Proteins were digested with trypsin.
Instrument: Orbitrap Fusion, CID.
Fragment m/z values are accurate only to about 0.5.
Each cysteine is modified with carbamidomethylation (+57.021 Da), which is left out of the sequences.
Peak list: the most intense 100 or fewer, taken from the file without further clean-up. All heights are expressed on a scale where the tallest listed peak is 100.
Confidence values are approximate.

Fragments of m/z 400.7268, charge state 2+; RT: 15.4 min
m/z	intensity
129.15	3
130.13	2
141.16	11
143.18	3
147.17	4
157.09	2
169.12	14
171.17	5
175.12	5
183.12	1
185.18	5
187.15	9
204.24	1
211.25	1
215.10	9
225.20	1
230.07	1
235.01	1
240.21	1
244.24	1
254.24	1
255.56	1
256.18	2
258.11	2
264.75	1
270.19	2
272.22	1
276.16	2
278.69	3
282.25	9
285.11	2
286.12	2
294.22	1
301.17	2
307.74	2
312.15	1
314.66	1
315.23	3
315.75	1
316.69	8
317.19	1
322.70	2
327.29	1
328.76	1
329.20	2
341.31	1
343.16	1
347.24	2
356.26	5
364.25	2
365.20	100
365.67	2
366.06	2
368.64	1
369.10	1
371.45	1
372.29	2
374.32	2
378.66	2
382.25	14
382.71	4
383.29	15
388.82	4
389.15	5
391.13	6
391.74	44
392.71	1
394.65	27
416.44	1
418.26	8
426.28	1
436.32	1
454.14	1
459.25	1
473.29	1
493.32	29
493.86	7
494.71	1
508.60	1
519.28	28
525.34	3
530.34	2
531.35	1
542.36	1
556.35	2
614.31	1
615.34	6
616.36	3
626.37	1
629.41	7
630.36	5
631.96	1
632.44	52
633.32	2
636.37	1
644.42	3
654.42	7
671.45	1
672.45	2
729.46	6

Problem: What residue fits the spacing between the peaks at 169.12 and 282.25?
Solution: A difference of 113.13 is observed; it matches leucine or isoleucine (L/I), residue mass 113.08.

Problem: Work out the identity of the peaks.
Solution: y1 +K at 147.17; y2 +E at 276.16; y3 +A at 347.24; y4 +A at 418.26; y5 +T at 519.28; y6 +L at 632.44; y6++ at 316.69; y7 +P at 729.46; b2 +AP at 169.12; b3 +L at 282.25; b4 +T at 383.29; b6 +AA at 525.34; b7 +E at 654.42; y1-H2O at 129.15; y6-NH3 at 615.34; a2 at 141.16; y7++ or b4-H2O at 365.20; prec-H2O++ at 391.74; y6-NH3 isotope at 616.36; y6 isotope at 633.32

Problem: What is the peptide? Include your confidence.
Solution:
* APLTAAEK: 99%

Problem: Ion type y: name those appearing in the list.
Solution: y1, y2, y3, y4, y5, y6 and y7.

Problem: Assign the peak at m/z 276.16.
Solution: m/z 276.16: y2, the last 2 residues (EK), charge 1+.

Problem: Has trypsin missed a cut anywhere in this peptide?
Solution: No.